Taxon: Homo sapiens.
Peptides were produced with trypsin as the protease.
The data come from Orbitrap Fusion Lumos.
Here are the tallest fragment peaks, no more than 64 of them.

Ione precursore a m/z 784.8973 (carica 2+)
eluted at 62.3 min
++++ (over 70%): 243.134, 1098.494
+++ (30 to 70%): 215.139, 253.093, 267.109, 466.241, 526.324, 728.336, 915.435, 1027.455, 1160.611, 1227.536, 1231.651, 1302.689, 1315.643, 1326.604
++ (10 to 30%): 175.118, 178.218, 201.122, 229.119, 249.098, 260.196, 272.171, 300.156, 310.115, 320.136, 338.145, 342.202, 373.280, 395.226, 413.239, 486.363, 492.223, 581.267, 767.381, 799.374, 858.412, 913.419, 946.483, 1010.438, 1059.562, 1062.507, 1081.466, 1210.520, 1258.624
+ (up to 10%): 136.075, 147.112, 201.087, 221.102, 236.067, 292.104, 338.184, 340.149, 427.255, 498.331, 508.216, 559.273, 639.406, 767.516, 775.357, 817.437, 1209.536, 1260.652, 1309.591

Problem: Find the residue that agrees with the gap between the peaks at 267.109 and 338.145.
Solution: That is a gap of 71.036, so it matches alanine (A) (residue mass 71.037).

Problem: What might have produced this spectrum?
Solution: EHAATLEEELALSR
Confidence: 99%
Competing matches: n/a

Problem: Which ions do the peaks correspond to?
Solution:
m/z 1302.689: y12
m/z 267.109: b2
m/z 1231.651: y11
m/z 1160.611: y10
m/z 249.098: b2-18
m/z 175.118: y1
m/z 338.145: b3
m/z 1059.562: y9
m/z 946.483: y8
m/z 320.136: b3-18
m/z 492.223: b5-18
m/z 1010.438: b9
m/z 427.255: ELAL internal
m/z 817.437: y7

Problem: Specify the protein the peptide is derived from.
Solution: Protein O-linked-mannose beta-1,4-N-acetylglucosaminyltransferase 2 (POMGNT2, Q8NAT1), residues 27 to 40.